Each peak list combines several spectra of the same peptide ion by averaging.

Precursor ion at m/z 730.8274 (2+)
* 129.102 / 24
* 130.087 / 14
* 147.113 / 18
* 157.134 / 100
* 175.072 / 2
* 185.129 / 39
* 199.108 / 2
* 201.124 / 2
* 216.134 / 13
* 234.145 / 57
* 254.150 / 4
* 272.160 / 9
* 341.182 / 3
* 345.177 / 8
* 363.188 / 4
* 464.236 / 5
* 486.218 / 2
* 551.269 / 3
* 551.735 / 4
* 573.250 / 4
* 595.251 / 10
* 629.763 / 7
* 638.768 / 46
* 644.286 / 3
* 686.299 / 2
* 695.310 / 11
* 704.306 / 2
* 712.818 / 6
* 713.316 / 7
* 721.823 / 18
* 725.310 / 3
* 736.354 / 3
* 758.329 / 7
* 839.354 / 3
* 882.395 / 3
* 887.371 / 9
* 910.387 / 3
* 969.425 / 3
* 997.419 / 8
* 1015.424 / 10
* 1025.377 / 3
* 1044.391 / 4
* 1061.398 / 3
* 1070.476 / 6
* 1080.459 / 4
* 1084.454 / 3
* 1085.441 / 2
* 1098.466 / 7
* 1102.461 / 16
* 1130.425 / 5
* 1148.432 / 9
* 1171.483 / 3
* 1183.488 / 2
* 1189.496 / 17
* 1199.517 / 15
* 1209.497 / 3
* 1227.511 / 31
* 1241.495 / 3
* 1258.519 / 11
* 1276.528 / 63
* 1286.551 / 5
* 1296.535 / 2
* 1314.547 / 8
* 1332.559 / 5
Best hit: AISSSQENASTESK, carrying a sodium ion in place of a proton (+21.982 Da) at an undetermined site
Confidence: confident
Protein's organism: Escherichia coli
Explained peaks:
- a2, 157.13
- y12, 1276.53
- y2, 234.15
- y12++, 638.77
- b2, 185.13
- b12, 1227.51
- y1-H2O, 129.10
- y1, 147.11
- prec-H2O++, 721.82
- y11, 1189.50
- y10, 1102.46
- a12, 1199.52
- y1-NH3, 130.09
- y2-H2O, 216.13
- y12-H2O, 1258.52
- y13++, 695.31
- y9, 1015.42
- y11++, 595.25
- y8, 887.37
- b3, 272.16
- y3-H2O, 345.18
- b10, 997.42
- b13, 1314.55
- y12-H2O++, 629.76
- b11, 1098.47
- a11, 1070.48
- a13, 1286.55
- y4, 464.24
- b3-H2O, 254.15
- y3, 363.19
- b11-H2O, 1080.46
- y10++, 551.74
- b9, 910.39
- b4-H2O, 341.18
- a9, 882.40
- b7, 725.31
- y11-H2O, 1171.48
- y5, 551.27
- y10-H2O, 1084.45
- a10, 969.43
- b12-H2O, 1209.50
- b8, 839.35
- y7, 736.35
- b13-H2O, 1296.54
- y13-H2O++, 686.30
- int(IS), 201.12
- int(SS), 175.07
- y10-NH3, 1085.44

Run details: The sample was obtained from Escherichia coli. Precursor fragmentation: HCD.